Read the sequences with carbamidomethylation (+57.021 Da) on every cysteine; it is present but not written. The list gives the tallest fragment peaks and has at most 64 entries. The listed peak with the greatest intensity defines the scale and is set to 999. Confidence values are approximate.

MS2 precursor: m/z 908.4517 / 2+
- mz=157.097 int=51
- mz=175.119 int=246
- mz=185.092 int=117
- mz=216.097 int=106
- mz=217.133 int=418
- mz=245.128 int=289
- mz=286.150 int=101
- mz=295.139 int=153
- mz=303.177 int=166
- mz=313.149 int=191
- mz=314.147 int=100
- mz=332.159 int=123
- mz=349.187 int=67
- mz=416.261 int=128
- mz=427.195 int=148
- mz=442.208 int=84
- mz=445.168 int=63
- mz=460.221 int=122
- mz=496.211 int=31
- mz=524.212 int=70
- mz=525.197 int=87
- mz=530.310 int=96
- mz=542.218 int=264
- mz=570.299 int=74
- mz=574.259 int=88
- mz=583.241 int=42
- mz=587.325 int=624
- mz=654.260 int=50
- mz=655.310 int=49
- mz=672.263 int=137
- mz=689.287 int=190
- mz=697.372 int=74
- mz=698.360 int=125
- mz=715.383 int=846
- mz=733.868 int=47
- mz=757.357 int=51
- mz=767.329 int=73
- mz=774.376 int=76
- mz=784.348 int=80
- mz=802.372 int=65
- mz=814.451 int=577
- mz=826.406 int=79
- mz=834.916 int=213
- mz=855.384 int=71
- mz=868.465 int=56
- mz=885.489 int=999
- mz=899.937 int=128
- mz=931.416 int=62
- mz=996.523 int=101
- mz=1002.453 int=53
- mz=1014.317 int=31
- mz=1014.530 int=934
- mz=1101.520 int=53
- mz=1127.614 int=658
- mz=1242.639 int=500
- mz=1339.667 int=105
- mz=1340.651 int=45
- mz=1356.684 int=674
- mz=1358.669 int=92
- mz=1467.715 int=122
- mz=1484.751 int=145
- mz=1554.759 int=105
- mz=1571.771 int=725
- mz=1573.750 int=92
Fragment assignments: y1 175.119, y2 303.177, y3 416.261, y5 587.325, y6 715.383, y7 814.451, y8 885.489, y9 1014.530, y10 1127.614, y11 1242.639, y12 1356.684, y13 1484.751, y14 1571.771, y15^2 834.916, b2 245.128, b3 332.159, b4 460.221, b5 574.259, b6 689.287, b7 802.372, b8 931.416, b9 1002.453, b10 1101.520, y2-NH3 286.150, y5-NH3 570.299, y6-NH3 698.360, y8-NH3 868.465, y9-H2O 996.523, y12-NH3 1339.667, y13-NH3 1467.715, y13-H2O^2 733.868, y14-NH3 1554.759, y15-NH3^2 826.406, b3-H2O 314.147, b4-H2O 442.208, b6-NH3 672.263, a2 217.133, a7 774.376, parent-NH3^2 899.937, PS-CO internal 157.097, PS internal 185.092, SQ internal 216.097, PSQ-H2O internal 295.139, PSQ internal 313.149, PSQN internal 427.195, SQND internal 445.168, PSQND internal 542.218
Proposed peptide: FPSQNDLEAVQGNIQR
Estimated confidence: 0.99
Not ruled out: none in contention
Modifications: none
Chemical formula: C77H122N24O27
Bonds covered: 14 of 15
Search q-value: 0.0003
Precursor neutral mass: 1814.889 Da

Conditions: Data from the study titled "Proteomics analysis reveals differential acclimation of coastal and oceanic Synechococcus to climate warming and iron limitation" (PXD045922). The sample: organism: Synechococcus sp; material: cells; medium: Aquil synthetic seawater. Proteins were subjected to digestion with trypsin. Recorded on Q Exactive.